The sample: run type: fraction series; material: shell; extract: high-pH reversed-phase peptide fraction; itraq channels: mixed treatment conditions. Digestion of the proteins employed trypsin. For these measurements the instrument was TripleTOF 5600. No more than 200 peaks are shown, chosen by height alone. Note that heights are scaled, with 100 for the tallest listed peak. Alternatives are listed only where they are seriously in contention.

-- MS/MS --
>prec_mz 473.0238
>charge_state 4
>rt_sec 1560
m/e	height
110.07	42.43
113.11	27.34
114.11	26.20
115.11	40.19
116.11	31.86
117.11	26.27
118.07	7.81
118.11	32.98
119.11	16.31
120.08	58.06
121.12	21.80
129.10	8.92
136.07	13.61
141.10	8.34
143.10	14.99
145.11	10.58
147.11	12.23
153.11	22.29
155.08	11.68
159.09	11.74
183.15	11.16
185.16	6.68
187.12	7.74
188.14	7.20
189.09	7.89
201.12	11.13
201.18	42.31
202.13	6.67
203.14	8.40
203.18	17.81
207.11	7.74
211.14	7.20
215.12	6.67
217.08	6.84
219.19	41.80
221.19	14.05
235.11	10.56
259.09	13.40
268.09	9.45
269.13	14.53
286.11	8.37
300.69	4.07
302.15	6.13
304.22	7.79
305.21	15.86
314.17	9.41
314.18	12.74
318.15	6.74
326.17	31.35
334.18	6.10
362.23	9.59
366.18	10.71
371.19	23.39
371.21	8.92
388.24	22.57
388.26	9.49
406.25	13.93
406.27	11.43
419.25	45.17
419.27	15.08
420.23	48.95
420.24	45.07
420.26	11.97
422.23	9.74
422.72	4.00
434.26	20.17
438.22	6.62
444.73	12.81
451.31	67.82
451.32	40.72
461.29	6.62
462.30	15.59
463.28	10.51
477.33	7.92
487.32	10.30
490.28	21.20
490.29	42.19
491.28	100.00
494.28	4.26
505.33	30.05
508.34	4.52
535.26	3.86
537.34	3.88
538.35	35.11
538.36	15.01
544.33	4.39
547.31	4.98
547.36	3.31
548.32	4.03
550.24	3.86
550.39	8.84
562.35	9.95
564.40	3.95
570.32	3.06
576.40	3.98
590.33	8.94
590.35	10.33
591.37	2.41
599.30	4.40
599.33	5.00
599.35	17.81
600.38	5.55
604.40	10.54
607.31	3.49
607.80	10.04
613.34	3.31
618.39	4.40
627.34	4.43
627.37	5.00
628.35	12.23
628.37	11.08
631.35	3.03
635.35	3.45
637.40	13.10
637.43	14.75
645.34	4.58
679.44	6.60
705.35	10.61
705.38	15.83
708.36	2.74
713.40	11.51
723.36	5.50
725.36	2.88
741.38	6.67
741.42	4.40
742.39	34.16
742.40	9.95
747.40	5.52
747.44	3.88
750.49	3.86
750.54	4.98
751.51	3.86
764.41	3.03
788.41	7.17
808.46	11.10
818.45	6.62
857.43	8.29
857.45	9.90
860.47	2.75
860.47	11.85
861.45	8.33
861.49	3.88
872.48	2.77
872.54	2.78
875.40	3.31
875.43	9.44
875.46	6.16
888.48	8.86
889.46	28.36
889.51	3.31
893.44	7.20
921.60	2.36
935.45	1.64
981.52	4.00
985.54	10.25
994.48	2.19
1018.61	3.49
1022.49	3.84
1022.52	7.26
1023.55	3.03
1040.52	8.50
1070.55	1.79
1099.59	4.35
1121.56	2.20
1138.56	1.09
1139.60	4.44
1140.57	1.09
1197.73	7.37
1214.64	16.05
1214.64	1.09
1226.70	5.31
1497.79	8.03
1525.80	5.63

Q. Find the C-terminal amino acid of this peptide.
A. Lysine (K)

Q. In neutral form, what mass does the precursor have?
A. Subtract 1.00728 from the m/z and multiply the result by 4: 1888.066 Da.

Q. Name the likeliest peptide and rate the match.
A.
- [iTRAQ8plex]-DAVDTSFVLVSK[iTRAQ8plex] (firm, 99%)

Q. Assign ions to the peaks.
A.
reporter 113.11
reporter 114.11
reporter 115.11
reporter 116.11
reporter 117.11
reporter 118.11
reporter 119.11
reporter 121.12
intact tag 305.21
b1 420.24
y1 451.32
a2 463.28
b2 491.28
y2 538.35
a3 562.35
b3 590.35
y3 637.43
b4 705.38
b5-H2O 788.41
b6-H2O 875.43
b6 893.44
b7-H2O 1022.52
b7 1040.52
b8 1139.60

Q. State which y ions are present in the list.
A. y1, y2 and y3.

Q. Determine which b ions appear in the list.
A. b1, b2, b3, b4, b6, b7 and b8.

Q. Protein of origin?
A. Carbohydrate kinase PfkB domain-containing protein (Ahy_A06g027821, A0A445CPX0), residues 543 to 554 (other genes whose proteins hold it: 1).